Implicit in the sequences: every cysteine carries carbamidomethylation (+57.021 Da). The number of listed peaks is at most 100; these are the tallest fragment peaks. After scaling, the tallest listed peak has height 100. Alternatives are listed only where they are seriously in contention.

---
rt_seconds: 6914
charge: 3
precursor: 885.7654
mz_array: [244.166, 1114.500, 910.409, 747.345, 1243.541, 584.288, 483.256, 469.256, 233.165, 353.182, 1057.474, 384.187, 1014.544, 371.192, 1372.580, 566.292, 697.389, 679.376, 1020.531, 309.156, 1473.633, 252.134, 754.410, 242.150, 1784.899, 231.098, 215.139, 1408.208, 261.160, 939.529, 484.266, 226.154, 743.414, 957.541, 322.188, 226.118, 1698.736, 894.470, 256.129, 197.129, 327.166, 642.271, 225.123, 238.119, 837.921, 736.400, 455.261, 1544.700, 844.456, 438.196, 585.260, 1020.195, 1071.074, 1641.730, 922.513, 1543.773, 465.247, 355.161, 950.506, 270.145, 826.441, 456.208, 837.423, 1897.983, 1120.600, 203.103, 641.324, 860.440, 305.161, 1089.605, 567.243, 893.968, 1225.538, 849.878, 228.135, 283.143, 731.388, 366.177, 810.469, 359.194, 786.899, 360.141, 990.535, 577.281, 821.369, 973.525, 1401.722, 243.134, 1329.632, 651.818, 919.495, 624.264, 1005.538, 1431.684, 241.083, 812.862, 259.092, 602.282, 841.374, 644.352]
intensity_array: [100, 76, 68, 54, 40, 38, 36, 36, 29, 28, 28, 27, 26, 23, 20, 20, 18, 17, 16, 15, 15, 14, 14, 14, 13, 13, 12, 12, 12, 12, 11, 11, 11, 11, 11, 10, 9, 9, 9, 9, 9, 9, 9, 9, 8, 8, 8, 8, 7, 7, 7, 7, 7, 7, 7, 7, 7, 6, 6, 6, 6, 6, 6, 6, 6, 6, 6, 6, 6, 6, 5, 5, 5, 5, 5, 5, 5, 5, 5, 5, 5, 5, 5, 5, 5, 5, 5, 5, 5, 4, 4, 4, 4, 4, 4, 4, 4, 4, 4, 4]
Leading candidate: LFPGTQVTIGPATEEGFYYDFFR
Conf.: almost certain
Molecular formula: C127H175N27O36
Explained intensity: 54%
Protein: Threonine--tRNA ligase (thrS, Q1D6E3)
Protein positions: 90-112
Species: Myxococcus xanthus
Peaks accounted for: 197.129 = internal TI-18; 203.103 = internal TE-28; 215.139 = internal TI; 226.118 = internal GPA; 228.135 = internal QV; 231.098 = internal TE; 233.165 = a2; 238.119 = internal PGT-18; 241.083 = internal EE-18; 252.134 = internal PAT-18; 256.129 = internal PGT; 259.092 = internal EE; 261.160 = b2; 270.145 = internal PAT; 305.161 = y2-17; 322.188 = y2; 327.166 = internal GPAT; 360.141 = internal TEE; 384.187 = internal PGTQ; 469.256 = y3; 483.256 = internal PGTQV; 584.288 = y4; 743.414 = b7; 747.345 = y5; 812.862 = y13-17^2+; 821.369 = y13^2+; 826.441 = b8-18; 841.374 = y14-17^2+; 844.456 = b8; 849.878 = y14^2+; 910.409 = y6; 939.529 = b9-18; 957.541 = b9; 1057.474 = y7; 1114.500 = y8; 1225.538 = y9-18; 1243.541 = y9; 1372.580 = y10; 1473.633 = y11; 1641.730 = y13; 1698.736 = y14

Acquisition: Species sampled: Myxococcus xanthus DK 1622. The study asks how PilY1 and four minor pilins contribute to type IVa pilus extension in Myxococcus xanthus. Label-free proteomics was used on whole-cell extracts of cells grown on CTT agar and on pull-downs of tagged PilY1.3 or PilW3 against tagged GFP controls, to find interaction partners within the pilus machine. Enzyme: trypsin. Tandem mass spectra were obtained on Q Exactive.